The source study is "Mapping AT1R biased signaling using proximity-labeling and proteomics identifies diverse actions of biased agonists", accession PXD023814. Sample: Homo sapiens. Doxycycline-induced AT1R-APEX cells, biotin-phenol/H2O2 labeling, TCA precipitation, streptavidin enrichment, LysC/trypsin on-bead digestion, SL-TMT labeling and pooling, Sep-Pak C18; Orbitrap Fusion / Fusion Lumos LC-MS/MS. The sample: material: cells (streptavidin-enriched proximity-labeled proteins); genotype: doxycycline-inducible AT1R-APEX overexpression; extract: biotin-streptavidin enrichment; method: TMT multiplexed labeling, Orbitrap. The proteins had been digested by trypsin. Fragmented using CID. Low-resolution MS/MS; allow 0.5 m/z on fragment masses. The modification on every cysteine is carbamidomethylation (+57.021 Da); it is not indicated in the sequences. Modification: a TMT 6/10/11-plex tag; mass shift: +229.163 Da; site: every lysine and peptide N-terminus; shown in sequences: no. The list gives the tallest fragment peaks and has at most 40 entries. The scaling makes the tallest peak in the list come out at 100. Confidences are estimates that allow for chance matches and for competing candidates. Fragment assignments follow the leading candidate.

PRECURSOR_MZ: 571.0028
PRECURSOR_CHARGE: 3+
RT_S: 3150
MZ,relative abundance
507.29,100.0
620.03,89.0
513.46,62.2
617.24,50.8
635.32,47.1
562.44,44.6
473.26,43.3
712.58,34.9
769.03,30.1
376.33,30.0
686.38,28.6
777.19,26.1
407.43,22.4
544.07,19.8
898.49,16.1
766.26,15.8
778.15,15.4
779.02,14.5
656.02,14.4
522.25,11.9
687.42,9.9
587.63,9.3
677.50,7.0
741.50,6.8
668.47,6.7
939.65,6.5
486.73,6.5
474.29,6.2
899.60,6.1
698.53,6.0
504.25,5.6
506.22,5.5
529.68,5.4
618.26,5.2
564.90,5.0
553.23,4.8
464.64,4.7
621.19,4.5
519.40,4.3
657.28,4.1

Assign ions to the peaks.
686.38	y5
898.49	y7 +PD
620.03	y10++ +ALR
677.50	y11++ +D
473.26	b2 +QD
657.28	b4 +AL
407.43	b5++ +R
513.46	b7++ +PD
656.02	b9++ +VW
712.58	b10++ +L
769.03	b11++ +L
504.25	b7-H2O++
474.29	b2 isotope
687.42	y5 isotope
899.60	y7 isotope

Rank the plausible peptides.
{"QDALRPDVWLLR": 0.90}

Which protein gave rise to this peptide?
Spermatogenesis-associated protein 2 (SPATA2, Q9UM82), residues 350 to 361.

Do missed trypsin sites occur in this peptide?
No missed cleavages.